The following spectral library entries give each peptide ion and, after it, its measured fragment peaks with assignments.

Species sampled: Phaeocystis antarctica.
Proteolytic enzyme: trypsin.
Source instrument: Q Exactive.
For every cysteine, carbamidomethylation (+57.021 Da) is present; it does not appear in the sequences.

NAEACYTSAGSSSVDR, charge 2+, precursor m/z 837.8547
158.091,0.13 a2; 175.118,0.24 y1; 186.087,0.58 b2; 315.129,0.62 b3; 678.579,0.14; 707.328,0.19 y7;
778.369,0.14 y8; 865.399,0.49 y9; 966.454,1.00 y10; 1129.511,0.74 y11; 1289.542,0.62 y12; 1360.578,0.63 y13
How sure: 99%

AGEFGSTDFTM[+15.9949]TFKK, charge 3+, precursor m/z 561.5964
117.065,0.04; 120.081,1.00 Imm-F; 129.066,0.46 b2; 129.102,0.52 y1-H2O; 130.049,0.03; 130.086,0.17 y1-NH3;
132.080,0.03; 136.075,0.18; 141.065,0.04; 143.117,0.09; 145.060,0.05; 145.097,0.03;
147.113,0.26 y1; 155.081,0.04; 159.076,0.11; 159.091,0.37; 159.112,0.09; 170.044,0.03;
171.075,0.09; 175.119,0.22; 183.148,0.04; 186.090,0.04; 187.071,0.19; 187.086,0.08;
187.144,0.22; 197.127,0.04; 201.123,0.04; 203.101,0.06; 203.118,0.04; 205.097,0.22;
211.143,0.03; 215.139,0.04; 217.081,0.05; 230.131,0.17; 231.112,0.40; 235.109,0.03;
248.138,0.16; 249.122,0.16; 258.108,0.19 b3; 259.107,0.14; 272.175,0.11; 275.206,0.11 y2;
276.133,0.05; 277.117,0.05; 283.142,0.03; 289.161,0.12; 292.128,0.05 int(FGS); 316.133,0.03;
334.141,0.03 int(GEF); 364.226,0.04; 383.209,0.05; 386.209,0.03 y6(2+); 405.174,0.03 b4; 412.753,0.05;
415.198,0.04; 417.199,0.04; 418.203,0.13; 422.275,0.03 y3; 445.188,0.05; 459.742,0.09 y7(2+);
508.202,0.03; 517.254,0.03 y8(2+); 523.323,0.12 y4; 535.778,0.04 y9-CH4SO(2+); 547.243,0.36; 552.263,0.16;
558.771,0.09 y9-H2O(2+); 567.773,0.06 y9(2+); 568.279,0.09; 584.776,0.03; 585.270,0.03; 598.803,0.04;
606.358,0.04 y5-CH4SO; 607.801,0.04 y11-CH4SO(2+); 608.306,0.05 y11-CH4SO(2+)+i; 611.285,0.04 y10(2+); 611.368,0.04; 611.791,0.08;
630.799,0.03 y11-H2O(2+); 639.804,0.12 y11(2+); 640.303,0.18 y11(2+)+i; 660.331,0.35; 660.435,0.04; 670.362,0.12 y5;
681.340,0.05 y12-CH4SO(2+); 695.334,0.03; 707.406,0.13 y6-CH4SO; 713.335,0.15 y12(2+); 727.447,0.13; 771.405,0.19 y6;
824.499,0.04; 846.410,0.40; 854.468,0.12; 918.474,0.16 y7; 969.510,0.09; 1033.493,0.17 y8;
1134.552,0.04 y9; 1135.541,0.03; 1214.614,0.04; 1215.632,0.03
How sure: 99%